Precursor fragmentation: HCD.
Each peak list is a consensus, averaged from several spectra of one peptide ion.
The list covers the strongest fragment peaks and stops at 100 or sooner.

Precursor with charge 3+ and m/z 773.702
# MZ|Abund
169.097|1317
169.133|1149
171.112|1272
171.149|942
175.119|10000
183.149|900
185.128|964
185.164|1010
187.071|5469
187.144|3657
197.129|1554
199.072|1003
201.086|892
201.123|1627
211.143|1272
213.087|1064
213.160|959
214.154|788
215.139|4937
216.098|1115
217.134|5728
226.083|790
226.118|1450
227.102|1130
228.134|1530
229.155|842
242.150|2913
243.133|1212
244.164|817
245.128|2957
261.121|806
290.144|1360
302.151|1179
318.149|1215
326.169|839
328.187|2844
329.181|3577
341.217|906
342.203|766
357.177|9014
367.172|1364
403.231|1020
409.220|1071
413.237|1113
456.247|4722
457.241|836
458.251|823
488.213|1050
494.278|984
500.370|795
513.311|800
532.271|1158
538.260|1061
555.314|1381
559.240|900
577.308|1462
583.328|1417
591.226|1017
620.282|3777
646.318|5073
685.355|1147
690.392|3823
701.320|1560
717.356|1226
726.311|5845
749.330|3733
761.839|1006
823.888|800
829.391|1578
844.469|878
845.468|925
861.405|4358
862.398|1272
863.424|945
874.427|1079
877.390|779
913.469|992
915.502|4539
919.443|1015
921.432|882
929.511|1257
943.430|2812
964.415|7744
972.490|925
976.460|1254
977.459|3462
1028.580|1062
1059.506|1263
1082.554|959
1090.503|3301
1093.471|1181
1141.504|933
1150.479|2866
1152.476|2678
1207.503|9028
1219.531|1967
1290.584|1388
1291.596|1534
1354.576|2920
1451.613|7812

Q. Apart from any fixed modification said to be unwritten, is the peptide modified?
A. No reportable modification.

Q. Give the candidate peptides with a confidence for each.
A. DAGLVVEIAPFGGECSQNEIDR
Posterior probability: 0.99

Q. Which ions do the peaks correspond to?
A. {"y1": 175.119, "y2": 290.144, "y3": 403.231, "y4": 532.271, "y5": 646.318, "y7": 861.405, "y8": 964.415, "y9": 1093.471, "y10": 1150.479, "y11": 1207.503, "y12": 1354.576, "y13": 1451.613, "y13++": 726.311, "y14++": 761.839, "b2": 187.071, "b4": 357.177, "b5": 456.247, "b6": 555.314, "b3-H2O": 226.083, "a3": 216.098, "a4": 329.181, "internal AGL": 242.150, "internal PFG": 302.151, "internal VVE": 328.187, "internal AGLV": 341.217, "internal VEI": 342.203, "internal VEIA": 413.237, "internal PFGGE": 488.213, "internal PFGGEC": 591.226, "y7 isotope": 862.398}